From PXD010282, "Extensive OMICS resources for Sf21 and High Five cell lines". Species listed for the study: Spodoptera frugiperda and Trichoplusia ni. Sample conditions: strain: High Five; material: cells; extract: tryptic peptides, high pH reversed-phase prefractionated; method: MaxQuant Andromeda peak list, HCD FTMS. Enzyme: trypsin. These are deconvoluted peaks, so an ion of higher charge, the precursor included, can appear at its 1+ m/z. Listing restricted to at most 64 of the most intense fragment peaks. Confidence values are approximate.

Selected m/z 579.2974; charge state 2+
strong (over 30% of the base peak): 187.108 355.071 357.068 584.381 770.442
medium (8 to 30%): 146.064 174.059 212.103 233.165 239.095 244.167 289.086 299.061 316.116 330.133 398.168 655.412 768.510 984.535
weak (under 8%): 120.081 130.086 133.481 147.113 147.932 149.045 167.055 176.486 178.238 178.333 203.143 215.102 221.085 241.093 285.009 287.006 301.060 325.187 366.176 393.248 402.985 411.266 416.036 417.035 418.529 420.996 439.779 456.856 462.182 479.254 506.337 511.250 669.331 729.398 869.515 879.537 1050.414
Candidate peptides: {"(+42.01)-MDVDAPNILK": "very strong, 99%"}
Modifications: acetylation on the N-terminus
Formula: C50H84N12O17S
Measured neutral mass: 1156.580 Da
Order taken from the database: P6-L9
Assigned peaks:
ion	m/z
y1-NH3	130.086
a1	146.064
y1	147.113
b1	174.059
b2	289.086
internal PNI	325.187
internal DAPN	398.168
y5	584.381
y6	655.412
y7	770.442
y8	869.515
y9	984.535